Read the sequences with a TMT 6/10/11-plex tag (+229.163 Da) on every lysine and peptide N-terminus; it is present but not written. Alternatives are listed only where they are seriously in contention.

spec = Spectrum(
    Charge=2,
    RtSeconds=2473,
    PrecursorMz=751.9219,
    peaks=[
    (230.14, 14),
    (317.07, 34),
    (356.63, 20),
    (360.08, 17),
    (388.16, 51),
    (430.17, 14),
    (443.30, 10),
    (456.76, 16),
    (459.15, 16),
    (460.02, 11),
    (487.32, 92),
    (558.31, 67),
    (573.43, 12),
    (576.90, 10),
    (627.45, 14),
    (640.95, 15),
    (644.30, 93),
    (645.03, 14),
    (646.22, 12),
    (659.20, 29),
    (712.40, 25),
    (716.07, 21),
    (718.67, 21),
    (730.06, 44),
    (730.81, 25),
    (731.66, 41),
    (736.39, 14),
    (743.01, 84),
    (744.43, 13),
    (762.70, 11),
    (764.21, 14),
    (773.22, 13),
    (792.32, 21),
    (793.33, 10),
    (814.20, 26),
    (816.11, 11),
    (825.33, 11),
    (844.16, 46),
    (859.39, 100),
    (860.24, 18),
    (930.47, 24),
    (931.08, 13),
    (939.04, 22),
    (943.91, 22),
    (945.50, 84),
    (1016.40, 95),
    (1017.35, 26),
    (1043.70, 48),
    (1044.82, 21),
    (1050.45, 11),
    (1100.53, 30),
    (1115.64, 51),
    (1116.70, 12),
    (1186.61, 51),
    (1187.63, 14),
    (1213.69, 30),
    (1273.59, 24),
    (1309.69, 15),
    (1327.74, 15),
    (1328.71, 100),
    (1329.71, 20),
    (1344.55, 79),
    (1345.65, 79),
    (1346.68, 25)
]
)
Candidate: SAVATAEALGLDR [99%]
Modifications: only the fixed ones; Chemical formula: C61[13C]4H112N17[15N]O22; Theoretical neutral mass: 1501.8303 Da; Error: -0.7 ppm; Matched intensity: 64%; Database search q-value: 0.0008; Protein match: BCL-6 corepressor (BCOR, Q6W2J9); Residues the ladder does not order: none
Peak annotations: 317.07 b1; 360.08 a2; 388.16 b2; 459.15 a3; 487.32 b3; 558.31 b4; 573.43 y5; 644.30 y6; 659.20 b5; 712.40 b6-H2O; 743.01 precursor-H2O²⁺; 773.22 y7; 844.16 y8; 859.39 b7; 860.24 b7 iso1; 930.47 b8; 945.50 y9; 1016.40 y10; 1017.35 y10 iso1; 1043.70 b9; 1044.82 b9 iso1; 1100.53 b10; 1115.64 y11; 1116.70 y11 iso1; 1186.61 y12; 1187.63 y12 iso1; 1213.69 b11; 1328.71 b12; 1329.71 b12 iso1

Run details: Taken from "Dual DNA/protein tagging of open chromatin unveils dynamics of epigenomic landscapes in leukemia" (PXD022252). Organism(s): Homo sapiens. Experimental condition: material: nuclear lysate; extract: streptavidin enrichment of biotin-tagged chromatin proteins. Proteolysis was carried out with trypsin. MS instrument: LTQ Orbitrap | fragmentation: CID. Fragments were measured at unit resolution, so match them within 0.5 m/z.